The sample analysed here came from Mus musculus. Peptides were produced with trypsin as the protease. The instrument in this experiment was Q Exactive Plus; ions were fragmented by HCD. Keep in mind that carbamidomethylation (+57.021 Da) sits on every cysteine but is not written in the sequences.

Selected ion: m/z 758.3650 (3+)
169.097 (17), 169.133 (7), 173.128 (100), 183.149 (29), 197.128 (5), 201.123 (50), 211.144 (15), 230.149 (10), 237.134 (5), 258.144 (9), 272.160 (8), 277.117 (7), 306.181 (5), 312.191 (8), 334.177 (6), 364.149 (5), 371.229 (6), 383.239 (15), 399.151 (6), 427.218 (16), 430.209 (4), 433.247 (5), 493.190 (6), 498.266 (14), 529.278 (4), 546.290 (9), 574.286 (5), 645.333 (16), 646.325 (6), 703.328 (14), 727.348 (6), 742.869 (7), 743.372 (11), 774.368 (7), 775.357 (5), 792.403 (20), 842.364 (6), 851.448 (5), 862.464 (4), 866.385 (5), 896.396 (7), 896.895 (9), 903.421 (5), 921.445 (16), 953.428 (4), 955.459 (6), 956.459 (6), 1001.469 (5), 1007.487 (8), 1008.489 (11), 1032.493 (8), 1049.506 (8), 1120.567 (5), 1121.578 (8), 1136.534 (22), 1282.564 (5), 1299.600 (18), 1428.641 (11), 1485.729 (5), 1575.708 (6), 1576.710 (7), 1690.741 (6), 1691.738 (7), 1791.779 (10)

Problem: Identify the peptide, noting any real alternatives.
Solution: SIAPITDFEYSQEFFDHVK (confidence 0.99)

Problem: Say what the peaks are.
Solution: 383.239 y3 | 498.266 y4 | 645.333 y5 | 792.403 y6 | 921.445 y7 | 1049.506 y8 | 1136.534 y9 | 1299.600 y10 | 1428.641 y11 | 1575.708 y12 | 1690.741 y13 | 1791.779 y14 | 896.396 y14²⁺ | 1001.469 y16²⁺ | 201.123 b2 | 272.160 b3 | 1282.564 y10-NH3 | 173.128 a2 | 169.097 int AP | 183.149 int PI-CO | 211.144 int PI | 237.134 int HV | 277.117 int FE | 312.191 int PIT | 364.149 int TDF | 427.218 int PITD | 493.190 int TDFE | 574.286 int PITDF | 703.328 int PITDFE | 896.895 y14²⁺ iso1 | 1576.710 y12 iso1 | 1691.738 y13 iso1

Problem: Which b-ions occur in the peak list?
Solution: b2 and b3.

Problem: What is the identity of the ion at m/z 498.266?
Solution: The ion observed at m/z 498.266 is y4. It represents the last 4 residues (DHVK), charge 1+.

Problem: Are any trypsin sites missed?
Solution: No missed sites.

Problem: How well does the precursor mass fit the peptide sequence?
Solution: Computed m/z 758.3635, giving +1.9 ppm error.